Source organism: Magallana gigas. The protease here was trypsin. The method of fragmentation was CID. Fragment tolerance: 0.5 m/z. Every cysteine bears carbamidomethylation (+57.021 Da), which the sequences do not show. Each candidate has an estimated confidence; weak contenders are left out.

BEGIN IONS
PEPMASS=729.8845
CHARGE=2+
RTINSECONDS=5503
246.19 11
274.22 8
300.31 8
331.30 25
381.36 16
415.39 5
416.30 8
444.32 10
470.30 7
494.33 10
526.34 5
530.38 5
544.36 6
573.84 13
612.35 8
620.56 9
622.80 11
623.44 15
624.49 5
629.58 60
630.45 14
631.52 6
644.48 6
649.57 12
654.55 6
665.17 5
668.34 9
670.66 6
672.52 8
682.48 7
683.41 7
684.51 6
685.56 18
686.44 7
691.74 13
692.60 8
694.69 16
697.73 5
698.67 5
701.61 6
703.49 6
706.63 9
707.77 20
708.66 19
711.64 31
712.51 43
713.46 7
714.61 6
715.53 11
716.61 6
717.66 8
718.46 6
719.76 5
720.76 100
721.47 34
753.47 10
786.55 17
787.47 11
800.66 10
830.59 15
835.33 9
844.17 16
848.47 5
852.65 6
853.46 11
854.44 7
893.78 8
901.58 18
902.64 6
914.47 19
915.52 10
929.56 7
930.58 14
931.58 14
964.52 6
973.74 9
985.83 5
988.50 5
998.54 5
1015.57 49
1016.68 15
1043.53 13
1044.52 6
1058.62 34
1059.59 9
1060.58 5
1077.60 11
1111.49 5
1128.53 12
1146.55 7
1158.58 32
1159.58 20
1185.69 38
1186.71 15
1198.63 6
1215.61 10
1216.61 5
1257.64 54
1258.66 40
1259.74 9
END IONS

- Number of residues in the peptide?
  The peptide is 14 residues long.

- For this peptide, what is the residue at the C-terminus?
  Residue: lysine (K).

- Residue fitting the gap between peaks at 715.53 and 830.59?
  Peak-to-peak difference 115.06; matches aspartate (D), residue mass 115.03.

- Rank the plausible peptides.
  CIGINADGTLLSPK
Assignment confidence: firm, 99%

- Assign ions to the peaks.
  m/z 246.19: a2
m/z 274.22: b2
m/z 331.30: y3 or b3
m/z 416.30: a4
m/z 444.32: b4 or y4
m/z 530.38: a5
m/z 612.35: b6-17
m/z 629.58: b6
m/z 630.45: b6 M+1
m/z 715.53: y7
m/z 716.61: y7 M+1
m/z 720.76: precursor-18^2
m/z 830.59: y8
m/z 901.58: y9
m/z 902.64: y9 M+1
m/z 1015.57: y10 or b10
m/z 1128.53: b11 or y11
m/z 1185.69: y12
m/z 1186.71: y12 M+1
m/z 1198.63: b12-17
m/z 1215.61: b12
m/z 1216.61: b12 M+1

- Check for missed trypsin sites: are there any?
  No site was missed.

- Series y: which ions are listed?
  y7, y8, y9 and y12.

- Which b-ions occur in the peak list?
  b2, b6 and b12.

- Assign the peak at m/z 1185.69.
  Peak at m/z 1185.69, assigned y12: the last 12 residues (GINADGTLLSPK), charge 1+.